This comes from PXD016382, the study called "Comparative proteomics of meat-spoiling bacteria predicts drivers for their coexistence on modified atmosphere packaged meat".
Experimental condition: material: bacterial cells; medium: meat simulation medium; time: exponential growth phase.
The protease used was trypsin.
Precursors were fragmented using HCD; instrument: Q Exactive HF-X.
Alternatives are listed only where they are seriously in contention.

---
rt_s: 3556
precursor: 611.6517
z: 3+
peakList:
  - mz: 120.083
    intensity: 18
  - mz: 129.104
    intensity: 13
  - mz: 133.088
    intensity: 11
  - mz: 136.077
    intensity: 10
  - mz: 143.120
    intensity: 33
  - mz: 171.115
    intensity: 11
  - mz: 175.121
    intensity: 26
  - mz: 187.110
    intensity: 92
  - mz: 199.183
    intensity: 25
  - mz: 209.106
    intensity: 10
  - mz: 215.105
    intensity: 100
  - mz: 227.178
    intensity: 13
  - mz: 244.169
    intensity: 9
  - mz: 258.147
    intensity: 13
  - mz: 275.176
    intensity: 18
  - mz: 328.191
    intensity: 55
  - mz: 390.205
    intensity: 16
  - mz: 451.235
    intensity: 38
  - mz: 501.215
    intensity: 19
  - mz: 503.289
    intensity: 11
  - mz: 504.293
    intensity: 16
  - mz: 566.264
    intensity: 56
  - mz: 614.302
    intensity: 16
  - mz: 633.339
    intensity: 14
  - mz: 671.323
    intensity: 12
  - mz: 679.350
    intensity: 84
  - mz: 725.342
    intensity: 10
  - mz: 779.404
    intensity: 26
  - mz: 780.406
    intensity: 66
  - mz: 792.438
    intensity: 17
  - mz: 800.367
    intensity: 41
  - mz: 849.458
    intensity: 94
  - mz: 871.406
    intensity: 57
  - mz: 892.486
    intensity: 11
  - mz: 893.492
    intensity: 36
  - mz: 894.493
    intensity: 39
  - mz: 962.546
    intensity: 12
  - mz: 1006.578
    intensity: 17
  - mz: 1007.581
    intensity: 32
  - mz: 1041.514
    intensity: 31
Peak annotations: 849.458 -> y7, 679.350 -> y5, 871.406 -> b8, 566.264 -> y4, 800.367 -> b7, 451.235 -> y3, 143.120 -> internal IG-CO, 1041.514 -> b10, 175.121 -> y1, 199.183 -> internal IL-CO, 501.215 -> b4, 120.083 -> imm. F, 792.438 -> y6, 614.302 -> b5, 227.178 -> internal IL, 671.323 -> b6, 962.546 -> y8, 171.115 -> internal IG, 136.077 -> imm. Y, 209.106 -> b2
Interpretation: AHYEIGEALGILDFER
Assignment confidence: almost certain, 99%
Modifications: none; Chemical formula: C83H125N21O26; Monoisotopic mass: 1831.9105 Da; Precursor error: +12.4 ppm; Bond coverage: 12 of 15; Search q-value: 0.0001; Source protein: Serine--tRNA ligase (serS, A0A9Q3SWU9); Location: 148-163; Taxon: Leuconostoc gasicomitatum; Precursor neutral mass: 1831.933 Da; Order not shown by the fragments: A1-H2, Y3-E4, F14-E15
Further peaks fit a co-eluting peptide: DVLLFELDQK [z=2] - 215.105 -> b2, 275.176 -> y2, 328.191 -> b3, 390.205 -> y3, 503.289 -> y4, 779.404 -> y6, 892.486 -> y7